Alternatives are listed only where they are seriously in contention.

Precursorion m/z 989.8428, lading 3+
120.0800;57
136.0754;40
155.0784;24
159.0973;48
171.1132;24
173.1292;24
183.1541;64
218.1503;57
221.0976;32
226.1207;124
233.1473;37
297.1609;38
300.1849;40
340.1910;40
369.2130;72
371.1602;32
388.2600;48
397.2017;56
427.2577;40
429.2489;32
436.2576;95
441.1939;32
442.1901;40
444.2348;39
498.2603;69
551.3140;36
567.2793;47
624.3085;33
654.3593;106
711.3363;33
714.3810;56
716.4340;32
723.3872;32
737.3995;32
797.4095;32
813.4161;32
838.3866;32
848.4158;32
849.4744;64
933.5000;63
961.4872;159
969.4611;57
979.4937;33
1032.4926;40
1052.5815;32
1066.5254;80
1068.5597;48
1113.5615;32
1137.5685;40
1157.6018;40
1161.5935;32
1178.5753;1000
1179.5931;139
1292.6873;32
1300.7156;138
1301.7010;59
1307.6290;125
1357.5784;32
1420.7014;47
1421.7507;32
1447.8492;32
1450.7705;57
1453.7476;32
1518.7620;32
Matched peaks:
mz,ion
1178.58,y10+
1179.59,b11+
1307.63,y11+
226.12,internal PQ
654.36,b6+
436.26,internal PQPI
1066.53,b10+
369.21,internal LTGP
120.08,imm F
218.15,y2+
1450.77,b14+
388.26,y4+
1420.70,y12+
136.08,imm Y
1157.60,y21++
551.31,y5+
848.42,y7-H2O+
737.40,y6+
1161.59,b11-H2O+
1292.69,b12+
171.11,internal AV
Leading candidate: FAPQPIPEDALLTGPLEPTNEWYAVAK (high)
Precursor error: -0.0 ppm | Backbone bonds with an ion: 12 of 26 | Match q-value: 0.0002 | Precursor neutral mass: 2966.507 Da | Residues whose order the peaks leave open: F1-I6, P7-A10, T13-G14, P18-E21, A24-V25, A26-K27

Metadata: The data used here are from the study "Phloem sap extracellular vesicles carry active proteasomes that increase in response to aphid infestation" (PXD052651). Sample source (organism): Cucumis melo var. momordica. Sample conditions: material: phloem sap extracellular vesicles. The peptides come from proteins digested with trypsin. Tandem mass spectra were obtained on TripleTOF 5600.